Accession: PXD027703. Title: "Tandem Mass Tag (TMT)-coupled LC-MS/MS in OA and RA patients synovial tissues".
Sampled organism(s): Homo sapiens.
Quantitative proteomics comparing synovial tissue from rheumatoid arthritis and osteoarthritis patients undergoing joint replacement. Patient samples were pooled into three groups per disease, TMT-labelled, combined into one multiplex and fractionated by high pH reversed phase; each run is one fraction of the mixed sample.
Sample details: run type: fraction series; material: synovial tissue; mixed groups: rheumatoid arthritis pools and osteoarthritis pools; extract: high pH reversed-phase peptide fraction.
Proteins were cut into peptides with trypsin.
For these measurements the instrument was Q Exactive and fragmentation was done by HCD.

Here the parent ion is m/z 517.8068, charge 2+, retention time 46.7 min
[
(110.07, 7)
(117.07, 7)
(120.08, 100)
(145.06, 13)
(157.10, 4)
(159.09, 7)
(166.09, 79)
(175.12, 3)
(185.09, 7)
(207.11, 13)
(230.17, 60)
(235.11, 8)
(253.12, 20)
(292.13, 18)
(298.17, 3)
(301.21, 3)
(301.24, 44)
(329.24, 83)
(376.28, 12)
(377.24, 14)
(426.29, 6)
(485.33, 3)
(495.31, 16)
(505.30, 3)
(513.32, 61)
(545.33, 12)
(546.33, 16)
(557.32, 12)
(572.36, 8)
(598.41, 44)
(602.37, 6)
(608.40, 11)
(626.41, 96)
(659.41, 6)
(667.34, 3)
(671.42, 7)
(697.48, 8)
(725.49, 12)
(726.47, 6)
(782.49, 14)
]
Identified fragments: [(120.08, "Imm-F"), (626.41, "b4"), (329.24, "b1"), (166.09, "y1"), (513.32, "b3"), (230.17, "cleaved tag"), (598.41, "a4"), (301.24, "a1"), (253.12, "y2"), (292.13, "y3-18"), (495.31, "b3-18"), (782.49, "b6"), (145.06, "internal-GS"), (608.40, "b4-18"), (235.11, "y2-18"), (117.07, "internal-GS-28"), (185.09, "internal-PS"), (426.29, "b2"), (157.10, "internal-VG"), (298.17, "internal-PSL"), (485.33, "a3")]
Proposed sequence: [TMT6plex]-VPSLVGSF
Probability: 99%
Matched intensity: 82%
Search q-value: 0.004
Protein match: Glutathione S-transferase omega-1 (GSTO1, P78417)
Species: Homo sapiens
Observed mass: 1033.599 Da
Peptide ends: one end was not made by the enzyme